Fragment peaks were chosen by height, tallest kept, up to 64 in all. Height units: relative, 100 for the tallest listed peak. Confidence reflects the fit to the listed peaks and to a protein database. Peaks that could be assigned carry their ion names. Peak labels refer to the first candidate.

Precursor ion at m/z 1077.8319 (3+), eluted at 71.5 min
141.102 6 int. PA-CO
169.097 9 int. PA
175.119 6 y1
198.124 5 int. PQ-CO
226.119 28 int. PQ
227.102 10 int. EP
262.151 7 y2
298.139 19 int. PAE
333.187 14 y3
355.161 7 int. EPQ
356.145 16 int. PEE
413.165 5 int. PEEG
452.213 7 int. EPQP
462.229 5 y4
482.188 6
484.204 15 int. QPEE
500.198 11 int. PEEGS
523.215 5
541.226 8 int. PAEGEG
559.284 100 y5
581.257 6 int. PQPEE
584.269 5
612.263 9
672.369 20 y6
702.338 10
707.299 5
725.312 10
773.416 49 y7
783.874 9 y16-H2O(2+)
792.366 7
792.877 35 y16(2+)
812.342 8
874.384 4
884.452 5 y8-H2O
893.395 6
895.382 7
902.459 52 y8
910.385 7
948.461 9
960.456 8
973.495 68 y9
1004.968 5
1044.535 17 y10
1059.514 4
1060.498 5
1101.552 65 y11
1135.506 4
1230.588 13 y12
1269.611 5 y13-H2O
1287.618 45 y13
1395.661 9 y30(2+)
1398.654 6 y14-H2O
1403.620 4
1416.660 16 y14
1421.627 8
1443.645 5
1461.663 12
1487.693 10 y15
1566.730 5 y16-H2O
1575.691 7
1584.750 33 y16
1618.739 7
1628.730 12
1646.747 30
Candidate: SEPQPEEGSPAGGQ(-17.03)KGGAPAEGEGAAETLPEASR (less likely, 35%); or SEPQ(-17.03)PEEGSPAGGQKGGAPAEGEGAAETLPEASR (less likely, 10%); or other (about even, 55%)
The site of the modification is ambiguous.
Measured neutral mass: 3230.474 Da

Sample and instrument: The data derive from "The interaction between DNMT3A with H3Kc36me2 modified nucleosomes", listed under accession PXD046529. Sample organism: Homo sapiens. Conditions of this sample: material: recombinant DNMT3A1 (1-427) in complex with H3Kc36me2 nucleosomes; treatment: EDC/sulfo-NHS cross-linking; extract: gel bands above DNMT3A1 1-427, tryptic digest. The proteins underwent trypsin digestion. The mass spectrometer was Orbitrap Fusion Lumos.